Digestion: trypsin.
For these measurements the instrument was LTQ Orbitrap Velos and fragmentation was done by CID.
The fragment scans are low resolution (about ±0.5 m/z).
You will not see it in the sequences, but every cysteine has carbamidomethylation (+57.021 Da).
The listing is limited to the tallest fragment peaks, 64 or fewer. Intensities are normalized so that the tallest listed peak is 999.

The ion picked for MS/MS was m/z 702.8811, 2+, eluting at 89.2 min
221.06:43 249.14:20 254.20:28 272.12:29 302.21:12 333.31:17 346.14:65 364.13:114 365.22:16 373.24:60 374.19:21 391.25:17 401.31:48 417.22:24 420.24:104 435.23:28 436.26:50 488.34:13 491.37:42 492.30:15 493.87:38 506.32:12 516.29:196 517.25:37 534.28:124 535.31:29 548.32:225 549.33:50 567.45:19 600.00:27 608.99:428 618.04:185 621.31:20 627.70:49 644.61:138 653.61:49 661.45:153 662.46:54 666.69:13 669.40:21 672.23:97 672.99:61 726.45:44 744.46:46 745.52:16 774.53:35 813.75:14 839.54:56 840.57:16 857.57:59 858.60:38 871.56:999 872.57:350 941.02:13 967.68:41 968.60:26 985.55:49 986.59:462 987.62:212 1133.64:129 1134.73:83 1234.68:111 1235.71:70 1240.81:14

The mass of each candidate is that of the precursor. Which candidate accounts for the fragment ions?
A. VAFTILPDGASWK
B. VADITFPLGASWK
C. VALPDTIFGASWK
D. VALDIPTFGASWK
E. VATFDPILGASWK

E, that is, VATFDPILGASWK. The b and y ion matches total 11 for A, 11 for B, 9 for C, 10 for D and 20 for E.

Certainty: 0.99
Peak identities: 254.20 b3-H2O+; 272.12 b3+; 333.31 y2+; 401.31 b4-H2O+; 420.24 y3+; 436.26 y8++; 491.37 y4+; 492.30 y4+ 13C; 493.87 y9++; 516.29 b5-H2O+; 534.28 b5+; 535.31 b5+ 13C; 548.32 y5+; 549.33 y5+ 13C; 608.99 y11-H2O++; 618.04 y11++; 644.61 y12-H2O++; 653.61 y12++; 661.45 y6+; 662.46 y6+ 13C; 726.45 b7-H2O+; 744.46 b7+; 745.52 b7+ 13C; 774.53 y7+; 839.54 b8-H2O+; 840.57 b8-H2O+ 13C; 857.57 b8+; 858.60 b8+ 13C; 871.56 y8+; 872.57 y8+ 13C; 967.68 b10-H2O+; 985.55 b10+; 986.59 y9+; 987.62 y9+ 13C; 1133.64 y10+; 1134.73 y10+ 13C; 1234.68 y11+; 1235.71 y11+ 13C